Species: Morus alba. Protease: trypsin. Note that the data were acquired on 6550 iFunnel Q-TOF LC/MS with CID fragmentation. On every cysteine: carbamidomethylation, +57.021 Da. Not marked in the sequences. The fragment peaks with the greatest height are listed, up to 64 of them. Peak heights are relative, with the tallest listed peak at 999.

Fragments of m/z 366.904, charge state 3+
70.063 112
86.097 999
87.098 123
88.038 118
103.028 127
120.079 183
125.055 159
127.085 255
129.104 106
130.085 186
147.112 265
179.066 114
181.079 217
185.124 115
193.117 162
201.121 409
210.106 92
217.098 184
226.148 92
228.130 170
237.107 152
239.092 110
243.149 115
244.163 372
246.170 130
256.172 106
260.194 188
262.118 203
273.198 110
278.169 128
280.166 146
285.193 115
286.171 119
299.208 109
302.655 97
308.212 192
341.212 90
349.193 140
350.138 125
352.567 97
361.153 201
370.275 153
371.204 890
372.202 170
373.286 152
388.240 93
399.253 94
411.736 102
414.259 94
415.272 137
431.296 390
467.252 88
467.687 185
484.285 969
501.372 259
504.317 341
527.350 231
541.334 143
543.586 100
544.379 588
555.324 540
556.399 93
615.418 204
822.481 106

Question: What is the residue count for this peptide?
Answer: 10 amino acid residues.

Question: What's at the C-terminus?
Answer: That is lysine (K).

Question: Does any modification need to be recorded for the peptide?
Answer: Yes, the following: carbamylation on K8.

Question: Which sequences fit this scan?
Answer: ALADLALK(carb)LK, probability 90%

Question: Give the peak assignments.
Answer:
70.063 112 unassigned
86.097 999 immonium L/I
87.098 123 immonium L/I iso1
88.038 118 immonium D
103.028 127 unassigned
120.079 183 unassigned
125.055 159 unassigned
127.085 255 unassigned
129.104 106 unassigned
130.085 186 y1-NH3
147.112 265 y1
179.066 114 unassigned
181.079 217 unassigned
185.124 115 unassigned
193.117 162 unassigned
201.121 409 unassigned
210.106 92 unassigned
217.098 184 unassigned
226.148 92 unassigned
228.130 170 unassigned
237.107 152 unassigned
239.092 110 unassigned
243.149 115 unassigned
244.163 372 unassigned
246.170 130 unassigned
256.172 106 unassigned
260.194 188 y2
262.118 203 unassigned
273.198 110 unassigned
278.169 128 unassigned
280.166 146 unassigned
285.193 115 unassigned
286.171 119 unassigned
299.208 109 unassigned
302.655 97 unassigned
308.212 192 y5(2+)
341.212 90 unassigned
349.193 140 unassigned
350.138 125 unassigned
352.567 97 unassigned
361.153 201 unassigned
370.275 153 unassigned
371.204 890 unassigned
372.202 170 unassigned
373.286 152 unassigned
388.240 93 unassigned
399.253 94 unassigned
411.736 102 b8-NH3(2+)
414.259 94 unassigned
415.272 137 unassigned
431.296 390 y3
467.252 88 unassigned
467.687 185 unassigned
484.285 969 b5
501.372 259 unassigned
504.317 341 unassigned
527.350 231 y4-NH3
541.334 143 unassigned
543.586 100 unassigned
544.379 588 y4
555.324 540 b6
556.399 93 unassigned
615.418 204 y5
822.481 106 b8-NH3